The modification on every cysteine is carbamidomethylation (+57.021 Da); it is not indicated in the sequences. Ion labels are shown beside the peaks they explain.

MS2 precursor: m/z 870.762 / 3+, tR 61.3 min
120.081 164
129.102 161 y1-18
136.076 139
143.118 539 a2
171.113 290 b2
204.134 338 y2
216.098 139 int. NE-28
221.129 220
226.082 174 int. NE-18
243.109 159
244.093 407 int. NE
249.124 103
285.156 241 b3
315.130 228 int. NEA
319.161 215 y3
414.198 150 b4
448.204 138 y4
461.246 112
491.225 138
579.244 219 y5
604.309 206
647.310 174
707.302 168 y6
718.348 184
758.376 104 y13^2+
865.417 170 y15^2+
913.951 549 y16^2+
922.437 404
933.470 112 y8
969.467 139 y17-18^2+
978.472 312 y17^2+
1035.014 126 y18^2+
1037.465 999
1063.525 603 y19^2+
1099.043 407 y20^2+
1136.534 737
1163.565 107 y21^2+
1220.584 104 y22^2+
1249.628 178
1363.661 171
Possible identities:
- AVNEAGIEPVDRPDVDLIQMEDGK | almost certain
PTMs: none | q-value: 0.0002 | Precursor neutral mass: 2609.264 Da
Likely interfering peptide: TFQNLVNGFAGESQAR/2 at m/z 869.93, with b2 249.124, y4 461.246, b4 491.225, b5 604.309, y6 647.310, y7 718.348, y9 922.437

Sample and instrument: Protein digestion was performed with trypsin. Tandem mass spectra were obtained on Orbitrap Exploris 480 by means of HCD fragmentation.